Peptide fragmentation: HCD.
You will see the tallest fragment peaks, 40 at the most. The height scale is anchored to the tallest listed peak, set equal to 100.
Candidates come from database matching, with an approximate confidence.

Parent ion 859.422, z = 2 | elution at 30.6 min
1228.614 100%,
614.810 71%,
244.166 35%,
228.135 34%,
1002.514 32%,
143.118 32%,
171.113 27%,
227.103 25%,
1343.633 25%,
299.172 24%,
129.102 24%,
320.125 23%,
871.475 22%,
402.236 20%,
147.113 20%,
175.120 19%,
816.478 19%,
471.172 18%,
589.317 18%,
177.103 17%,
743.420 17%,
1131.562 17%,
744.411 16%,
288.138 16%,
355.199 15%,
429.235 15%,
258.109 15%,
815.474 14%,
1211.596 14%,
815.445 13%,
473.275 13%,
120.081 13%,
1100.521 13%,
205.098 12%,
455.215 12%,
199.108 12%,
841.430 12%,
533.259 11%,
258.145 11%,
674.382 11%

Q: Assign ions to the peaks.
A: 120.081 imm. F | 129.102 y1-H2O | 143.118 a2 | 147.113 y1 | 171.113 b2 | 177.103 internal GF-CO | 199.108 internal PT | 205.098 internal GF | 227.103 internal PE | 228.135 b3 | 258.145 y2-NH3 | 320.125 internal GFD | 473.275 y4 | 614.810 y10²⁺ | 743.420 y6 | 871.475 y7 | 1002.514 y8 | 1131.562 y9 | 1211.596 y10-NH3 | 1228.614 y10 | 1343.633 y11

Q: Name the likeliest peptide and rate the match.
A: {"GLGFDPEMQNRPTQK": 0.99}